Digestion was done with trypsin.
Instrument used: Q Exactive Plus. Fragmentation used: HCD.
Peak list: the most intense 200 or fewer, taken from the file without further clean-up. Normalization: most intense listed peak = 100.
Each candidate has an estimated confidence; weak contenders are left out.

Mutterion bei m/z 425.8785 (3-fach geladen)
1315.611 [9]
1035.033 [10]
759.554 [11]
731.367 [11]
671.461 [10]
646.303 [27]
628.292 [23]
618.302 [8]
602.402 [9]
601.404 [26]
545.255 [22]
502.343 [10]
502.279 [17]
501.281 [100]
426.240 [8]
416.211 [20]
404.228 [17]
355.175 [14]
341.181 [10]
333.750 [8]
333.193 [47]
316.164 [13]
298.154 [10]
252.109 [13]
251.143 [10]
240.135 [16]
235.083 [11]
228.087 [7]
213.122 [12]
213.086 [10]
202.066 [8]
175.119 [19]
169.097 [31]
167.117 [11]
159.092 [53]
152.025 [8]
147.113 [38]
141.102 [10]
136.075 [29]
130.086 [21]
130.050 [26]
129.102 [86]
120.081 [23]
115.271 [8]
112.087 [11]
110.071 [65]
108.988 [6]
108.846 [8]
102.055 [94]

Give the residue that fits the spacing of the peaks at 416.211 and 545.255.
Observed 129.044, residue mass 129.043, matched to glutamate (E).

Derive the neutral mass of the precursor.
1274.614 Da, from (m/z − 1.00728) × 3.

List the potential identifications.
{"KESAETEPAWK": "99%"}

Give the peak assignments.
mz,ion
147.113,y_1
333.193,y_2
404.228,y_3
501.281,y_4
251.143,y_4^2
731.367,y_6
416.211,b_4
545.255,b_5
646.303,b_6
129.102,y_1-H2O
130.086,y_1-NH3
316.164,y_2-NH3
240.135,b_2-H2O
628.292,b_6-H2O
141.102,internal-PA-CO
169.097,internal-PA
355.175,internal-PAW
102.055,imm. E
159.092,imm. W

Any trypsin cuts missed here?
1, located after K1.

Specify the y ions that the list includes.
y1, y2, y3, y4 and y6.

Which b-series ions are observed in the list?
b4, b5 and b6.

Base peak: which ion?
Peak m/z 501.281 -> y_4: the last 4 residues (PAWK), charge 1+.